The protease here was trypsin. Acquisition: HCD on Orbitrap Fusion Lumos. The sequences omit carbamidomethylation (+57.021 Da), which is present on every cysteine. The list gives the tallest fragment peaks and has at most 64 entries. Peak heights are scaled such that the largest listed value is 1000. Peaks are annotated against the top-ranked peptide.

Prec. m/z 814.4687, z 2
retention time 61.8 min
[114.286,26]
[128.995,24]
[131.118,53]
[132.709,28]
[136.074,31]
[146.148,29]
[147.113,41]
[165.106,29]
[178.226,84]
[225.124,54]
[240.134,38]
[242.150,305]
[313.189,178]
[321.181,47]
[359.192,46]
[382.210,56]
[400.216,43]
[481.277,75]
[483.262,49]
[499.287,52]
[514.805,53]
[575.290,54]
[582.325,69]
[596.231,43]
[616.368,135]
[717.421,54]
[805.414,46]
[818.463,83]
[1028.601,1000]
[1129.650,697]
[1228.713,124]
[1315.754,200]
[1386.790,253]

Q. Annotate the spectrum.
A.
m/z 147.113: y1+
m/z 321.181: y3+
m/z 616.368: y6+
m/z 717.421: y7+
m/z 818.463: y8+
m/z 1028.601: y10+
m/z 514.805: y10++
m/z 1129.650: y11+
m/z 1228.713: y12+
m/z 1315.754: y13+
m/z 1386.790: y14+
m/z 242.150: b2+
m/z 313.189: b3+
m/z 400.216: b4+
m/z 499.287: b5+
m/z 225.124: b2-NH3+
m/z 382.210: b4-H2O+
m/z 481.277: b5-H2O+
m/z 582.325: b6-H2O+
m/z 359.192: int(ASVT)

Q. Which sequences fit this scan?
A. LQASVTPLTTPVVSSK 99%

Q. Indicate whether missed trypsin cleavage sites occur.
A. Zero missed sites.

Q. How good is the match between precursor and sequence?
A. The error is +2.2 ppm relative to the theoretical m/z of 814.4669.